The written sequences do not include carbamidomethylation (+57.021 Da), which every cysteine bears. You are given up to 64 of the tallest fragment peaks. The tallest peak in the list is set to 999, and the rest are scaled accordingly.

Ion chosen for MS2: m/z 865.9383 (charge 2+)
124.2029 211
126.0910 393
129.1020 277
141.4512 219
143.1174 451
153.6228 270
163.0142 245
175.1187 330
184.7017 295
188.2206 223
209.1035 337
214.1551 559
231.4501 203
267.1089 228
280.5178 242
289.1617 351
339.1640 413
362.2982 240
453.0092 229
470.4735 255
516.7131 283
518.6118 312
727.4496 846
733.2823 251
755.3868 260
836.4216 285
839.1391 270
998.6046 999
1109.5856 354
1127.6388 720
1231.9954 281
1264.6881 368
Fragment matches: 175.1187: y1 +R, 727.4496: y6, 998.6046: y9 +GTI, 1127.6388: y10 +E, 1264.6881: y11 +H, 733.2823: b6
Call: SESYHEGTIPLQTLR
ID confidence: probable
Elemental formula: C75H119N21O26
Intensity explained: 31%
Bond coverage: 5 of 14
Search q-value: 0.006
Neutral mass: 1729.862 Da

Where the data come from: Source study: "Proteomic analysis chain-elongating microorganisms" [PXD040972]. Experimental condition: organism: Clostridium kluyveri-dominated enrichment culture; material: cell pellet; medium: mineral medium. Enzyme: trypsin. How were the spectra acquired? On Q Exactive, using HCD.